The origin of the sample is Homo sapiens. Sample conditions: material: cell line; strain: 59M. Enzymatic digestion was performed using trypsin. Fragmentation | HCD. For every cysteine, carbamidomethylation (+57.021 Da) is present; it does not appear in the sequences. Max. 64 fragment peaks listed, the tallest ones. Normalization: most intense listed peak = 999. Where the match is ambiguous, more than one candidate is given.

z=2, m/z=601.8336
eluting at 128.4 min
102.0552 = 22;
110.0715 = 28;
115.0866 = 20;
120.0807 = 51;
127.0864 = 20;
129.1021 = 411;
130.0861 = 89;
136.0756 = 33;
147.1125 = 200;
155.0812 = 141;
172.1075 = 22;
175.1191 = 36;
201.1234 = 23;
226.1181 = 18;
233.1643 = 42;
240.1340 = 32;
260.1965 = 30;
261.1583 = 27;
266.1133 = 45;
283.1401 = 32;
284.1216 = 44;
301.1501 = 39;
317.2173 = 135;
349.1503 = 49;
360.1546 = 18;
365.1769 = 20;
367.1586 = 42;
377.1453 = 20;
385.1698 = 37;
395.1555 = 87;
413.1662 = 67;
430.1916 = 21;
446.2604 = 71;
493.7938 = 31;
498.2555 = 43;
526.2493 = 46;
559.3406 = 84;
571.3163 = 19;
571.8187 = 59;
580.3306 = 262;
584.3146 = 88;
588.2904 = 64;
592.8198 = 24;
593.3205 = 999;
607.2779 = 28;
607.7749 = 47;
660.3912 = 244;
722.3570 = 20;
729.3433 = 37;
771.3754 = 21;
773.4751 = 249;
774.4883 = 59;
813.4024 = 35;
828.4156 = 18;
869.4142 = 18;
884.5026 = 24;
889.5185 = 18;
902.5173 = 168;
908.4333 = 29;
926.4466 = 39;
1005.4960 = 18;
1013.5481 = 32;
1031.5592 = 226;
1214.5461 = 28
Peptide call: [Carbamyl]-KEELTLEGIK (prob. 0.99)
Modifications: carbamylation on the N-terminus; Molecular formula: C52H91N13O19; Calculated monoisotopic mass: 1201.6554 Da; Precursor error: -2.3 ppm; Source protein: Eukaryotic initiation factor 4A-II (EIF4A2, Q14240); Residues: 239-248; Species: Homo sapiens; Measured neutral mass: 1201.653 Da; Order not shown by the fragments: none
Fragment ions: 593.3205 = precursor-NH3(2+), 129.1021 = y1-H2O, 773.4751 = y7, 660.3912 = y6, 1031.5592 = y9, 147.1125 = y1, 902.5173 = y8, 317.2173 = y3, 130.0861 = y1-NH3, 559.3406 = y5, 446.2604 = y4, 413.1662 = b3-NH3, 526.2493 = b4-NH3, 284.1216 = b2-NH3, 301.1501 = b2, 926.4466 = b8-NH3, 1013.5481 = y9-H2O, 283.1401 = b2-H2O, 260.1965 = y2, 884.5026 = y8-H2O, 172.1075 = b1, 102.0552 = immonium E, 430.1916 = b3